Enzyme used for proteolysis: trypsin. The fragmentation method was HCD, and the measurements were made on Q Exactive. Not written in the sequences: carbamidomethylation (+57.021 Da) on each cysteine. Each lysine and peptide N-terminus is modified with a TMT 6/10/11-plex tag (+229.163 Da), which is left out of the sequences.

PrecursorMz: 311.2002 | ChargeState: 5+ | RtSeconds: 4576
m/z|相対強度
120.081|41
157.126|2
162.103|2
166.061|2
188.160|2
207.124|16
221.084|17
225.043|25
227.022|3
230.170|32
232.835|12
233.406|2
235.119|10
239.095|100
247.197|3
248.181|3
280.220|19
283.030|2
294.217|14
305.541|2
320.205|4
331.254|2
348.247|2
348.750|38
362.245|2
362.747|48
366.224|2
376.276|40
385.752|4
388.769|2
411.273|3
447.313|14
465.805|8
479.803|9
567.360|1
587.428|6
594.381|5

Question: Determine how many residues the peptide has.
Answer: 7 residues.

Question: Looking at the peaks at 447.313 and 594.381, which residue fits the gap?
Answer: The peaks are 147.068 apart, matching phenylalanine (F) with residue mass 147.068.

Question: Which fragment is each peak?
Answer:
y1 +K	376.28
y2 +A	447.31
y3 +F	594.38
y4^2 +H	366.22
b1 +K	587.43
b1^2	294.22
b2^2 +H	362.75
b3^2 +P	411.27
b4^2 +H	479.80
b4^3	320.21
imm(F)	120.08
cleaved tag	230.17

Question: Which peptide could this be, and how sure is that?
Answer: KHPHFAK
Confidence: 99%

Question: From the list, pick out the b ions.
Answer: b1, b2, b3 and b4.